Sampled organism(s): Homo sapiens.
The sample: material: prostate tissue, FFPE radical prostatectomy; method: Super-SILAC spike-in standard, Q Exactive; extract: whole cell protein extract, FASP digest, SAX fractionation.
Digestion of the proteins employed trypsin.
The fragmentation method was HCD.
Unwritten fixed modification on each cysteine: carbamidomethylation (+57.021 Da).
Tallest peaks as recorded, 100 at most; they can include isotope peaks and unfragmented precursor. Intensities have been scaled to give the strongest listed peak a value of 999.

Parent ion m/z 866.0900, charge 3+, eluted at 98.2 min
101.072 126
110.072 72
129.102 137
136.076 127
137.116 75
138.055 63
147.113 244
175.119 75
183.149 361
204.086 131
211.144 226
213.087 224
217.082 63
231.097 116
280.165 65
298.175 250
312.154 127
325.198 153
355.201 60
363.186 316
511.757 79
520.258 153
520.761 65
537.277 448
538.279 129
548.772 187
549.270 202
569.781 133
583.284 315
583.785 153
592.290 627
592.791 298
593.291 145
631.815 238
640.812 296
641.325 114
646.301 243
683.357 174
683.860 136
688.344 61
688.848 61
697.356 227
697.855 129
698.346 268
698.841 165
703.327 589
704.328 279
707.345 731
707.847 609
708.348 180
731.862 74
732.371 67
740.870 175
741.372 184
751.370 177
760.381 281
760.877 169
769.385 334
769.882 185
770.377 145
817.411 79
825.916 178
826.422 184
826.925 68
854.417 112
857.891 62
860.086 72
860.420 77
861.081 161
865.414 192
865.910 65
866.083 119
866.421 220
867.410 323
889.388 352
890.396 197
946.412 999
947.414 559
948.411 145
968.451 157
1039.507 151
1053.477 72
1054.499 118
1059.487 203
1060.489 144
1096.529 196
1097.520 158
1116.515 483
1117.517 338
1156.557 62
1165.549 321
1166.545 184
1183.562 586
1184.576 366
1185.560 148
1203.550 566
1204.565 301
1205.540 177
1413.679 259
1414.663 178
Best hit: PARPN[Deamidated]LSGSSAGSPLSGLGGEGPGESEK
Estimated confidence: 0.99
Modifications: deamidation on N5 | Formula: C107H174N32O43 | Calculated monoisotopic mass: 2595.2413 Da | Precursor mass error: +2.7 ppm | Explained intensity: 80% | Bonds covered: 15 of 27 | Taxon: Homo sapiens | Order taken from the database: P1-R3, P4-N5, L6-A11, G20-E21, P23-E25, S26-E27
Fragment matches: 129.102 (y1-H2O), 147.113 (y1), 183.149 (int PL-CO), 211.144 (int PL), 213.087 (int PN[Deamidated]), 217.082 (int ES), 280.165 (int SPL-H2O), 298.175 (int SPL), 325.198 (b3), 363.186 (y3), 511.757 (b11-NH3++), 520.258 (b11++), 520.761 (b11++ isotope), 537.277 (b5), 538.279 (b5 isotope), 548.772 (b12++), 549.270 (b12++ isotope), 583.284 (b13-H2O++), 583.785 (b13-H2O++ isotope), 592.290 (b13++), 592.791 (b13++ isotope), 593.291 (b13++ 2nd isotope), 631.815 (b14-H2O++), 640.812 (b14++), 646.301 (y6), 688.344 (b15-H2O++), 688.848 (b15-NH3++), 697.356 (b15++), 697.855 (b15++ isotope), 698.346 (y15-H2O++), 698.841 (y15-H2O++ isotope), 703.327 (y7), 704.328 (y7 isotope), 707.345 (y15++), 707.847 (y15++ isotope), 708.348 (y15++ 2nd isotope), 731.862 (b16-H2O++), 740.870 (b16++), 741.372 (b16++ isotope), 760.381 (b17-H2O++), 760.877 (b17-H2O++ isotope), 769.385 (b17++), 769.882 (b17++ isotope), 817.411 (b18-NH3++), 825.916 (b18++), 826.422 (b18++ isotope), 826.925 (b18++ 2nd isotope), 854.417 (b19++), 860.086 (p-H2O+++), 860.420 (p-H2O+++ isotope), 866.083 (p+++), 866.421 (p+++ isotope), 889.388 (y9), 890.396 (y9 isotope), 946.412 (y10), 947.414 (y10 isotope), 948.411 (y10 2nd isotope), 1039.507 (b11), 1059.487 (y11), 1060.489 (y11 isotope), 1096.529 (b12), 1116.515 (y12), 1117.517 (y12 isotope), 1165.549 (b13-H2O), 1166.545 (b13-H2O isotope), 1183.562 (b13), 1185.560 (y13-H2O), 1203.550 (y13), 1413.679 (y15)